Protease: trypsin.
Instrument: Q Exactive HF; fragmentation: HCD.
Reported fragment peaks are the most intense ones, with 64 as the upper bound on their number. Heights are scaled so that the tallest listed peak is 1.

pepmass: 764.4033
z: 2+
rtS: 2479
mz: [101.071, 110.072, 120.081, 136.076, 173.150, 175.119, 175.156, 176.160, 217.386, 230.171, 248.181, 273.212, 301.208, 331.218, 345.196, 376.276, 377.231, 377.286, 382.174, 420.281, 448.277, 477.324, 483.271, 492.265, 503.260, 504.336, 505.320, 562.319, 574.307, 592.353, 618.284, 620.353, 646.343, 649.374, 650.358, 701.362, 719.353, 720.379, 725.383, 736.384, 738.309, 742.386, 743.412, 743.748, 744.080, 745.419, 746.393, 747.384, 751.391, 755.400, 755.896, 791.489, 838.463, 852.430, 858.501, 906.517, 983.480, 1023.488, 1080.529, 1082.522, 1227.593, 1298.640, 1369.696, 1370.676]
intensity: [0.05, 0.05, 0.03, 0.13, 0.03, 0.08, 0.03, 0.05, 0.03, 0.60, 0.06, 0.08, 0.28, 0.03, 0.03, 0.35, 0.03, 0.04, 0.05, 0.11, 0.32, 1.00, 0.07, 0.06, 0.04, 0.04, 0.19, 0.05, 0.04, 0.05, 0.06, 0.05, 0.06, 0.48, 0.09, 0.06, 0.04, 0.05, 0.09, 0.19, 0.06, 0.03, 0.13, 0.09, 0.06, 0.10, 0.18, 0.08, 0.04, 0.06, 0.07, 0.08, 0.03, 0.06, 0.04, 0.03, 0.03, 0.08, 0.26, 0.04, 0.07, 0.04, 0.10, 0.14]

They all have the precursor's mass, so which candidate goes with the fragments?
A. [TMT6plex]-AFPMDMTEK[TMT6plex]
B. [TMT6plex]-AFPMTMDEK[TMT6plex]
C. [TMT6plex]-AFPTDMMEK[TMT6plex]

Answer: B ([TMT6plex]-AFPMTMDEK[TMT6plex]). Counting the matched b and y ions gives 9 for A, 11 for B and 8 for C.

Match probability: 99%
Ion assignments: 376.276 (y_1); 505.320 (y_2); 620.353 (y_3); 751.391 (y_4); 852.430 (y_5); 983.480 (y_6); 1080.529 (y_7); 1227.593 (y_8); 301.208 (b_1); 448.277 (b_2); 1023.488 (b_7); 273.212 (a_1); 420.281 (a_2); 755.400 (precursor-H2O 2+); 755.896 (precursor-NH3 2+); 120.081 (imm F); 230.171 (cleaved tag)